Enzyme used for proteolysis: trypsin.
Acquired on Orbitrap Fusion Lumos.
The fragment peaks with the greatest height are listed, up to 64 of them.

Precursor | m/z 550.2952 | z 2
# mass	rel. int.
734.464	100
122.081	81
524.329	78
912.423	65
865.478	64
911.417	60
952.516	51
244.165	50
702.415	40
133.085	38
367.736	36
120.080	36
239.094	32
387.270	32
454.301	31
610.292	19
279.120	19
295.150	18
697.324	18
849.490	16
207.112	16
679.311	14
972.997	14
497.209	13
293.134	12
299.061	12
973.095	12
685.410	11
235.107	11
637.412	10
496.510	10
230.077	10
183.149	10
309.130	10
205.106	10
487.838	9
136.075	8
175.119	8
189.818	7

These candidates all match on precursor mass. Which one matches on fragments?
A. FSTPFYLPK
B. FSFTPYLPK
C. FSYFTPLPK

C (FSYFTPLPK). Matches (b and y ions) = 4 for A, 4 for B and 6 for C.

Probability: 0.99
Ions assigned: y7 = 865.478, y8 = 952.516, y2 = 244.165, y6 = 702.415, Imm-F = 120.080, y4 = 454.301, a2 = 207.112, b2 = 235.107, Imm-Y = 136.075